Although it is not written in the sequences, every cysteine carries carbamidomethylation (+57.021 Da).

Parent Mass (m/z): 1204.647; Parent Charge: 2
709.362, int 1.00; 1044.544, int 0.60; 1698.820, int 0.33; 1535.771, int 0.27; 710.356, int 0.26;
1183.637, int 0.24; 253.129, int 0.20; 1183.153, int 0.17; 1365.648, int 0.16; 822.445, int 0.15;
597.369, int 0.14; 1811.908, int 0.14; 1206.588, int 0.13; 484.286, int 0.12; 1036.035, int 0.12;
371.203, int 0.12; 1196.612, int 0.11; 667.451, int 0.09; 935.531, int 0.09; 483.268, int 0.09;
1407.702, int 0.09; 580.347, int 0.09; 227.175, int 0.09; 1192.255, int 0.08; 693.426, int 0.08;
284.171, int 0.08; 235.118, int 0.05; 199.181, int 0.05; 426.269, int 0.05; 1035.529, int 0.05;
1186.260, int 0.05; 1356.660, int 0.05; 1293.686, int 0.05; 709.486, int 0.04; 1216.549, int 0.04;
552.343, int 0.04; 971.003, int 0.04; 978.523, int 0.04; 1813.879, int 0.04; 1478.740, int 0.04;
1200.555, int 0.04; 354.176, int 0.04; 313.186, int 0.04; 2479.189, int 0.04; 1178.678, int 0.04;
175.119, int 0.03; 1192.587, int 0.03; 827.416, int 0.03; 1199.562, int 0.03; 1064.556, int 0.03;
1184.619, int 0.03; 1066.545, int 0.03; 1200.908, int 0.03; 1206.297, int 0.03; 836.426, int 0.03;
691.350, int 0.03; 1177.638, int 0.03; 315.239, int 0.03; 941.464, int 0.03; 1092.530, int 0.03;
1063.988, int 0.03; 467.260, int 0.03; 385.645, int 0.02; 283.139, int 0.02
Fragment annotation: y2 +HK at 284.171 | y4 +AQ at 483.268 | y6 +PE at 709.362 | y7 +L at 822.445 | y8 +L at 935.531 | y9 +E at 1064.556 | y10 +I at 1177.638 | y12 +DD at 1407.702 | y13 +A at 1478.740 | y14 +G at 1535.771 | y15 +Y at 1698.820 | y16 +I at 1811.908 | b2 +II at 227.175 | b4 +AQ at 426.269 | b5 +K(carb) at 597.369 | y6-H2O at 691.350 | b5-NH3 at 580.347 | b6-NH3 at 693.426 | a2 at 199.181 | int IAQ at 313.186 | int AQK(carb) at 371.203 | int IAQK(carb) at 484.286
Assignment: IIAQK(carb)IYGADDIELLPEAQHK
ID confidence: 50%
Lower-ranked matches: (carb)-IIAQKIYGADDIELLPEAQHK [45%]
Localization is not certain.
Protein match: C-1-tetrahydrofolate synthase, cytoplasmic (MTHFD1, P11586); Location: 828-848; Taxon: Homo sapiens; Observed mass: 2407.279 Da

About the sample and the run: The biological material was derived from Homo sapiens. Sample details: strain: LoVo. Proteins were subjected to digestion with trypsin. Fragment ions were generated by HCD.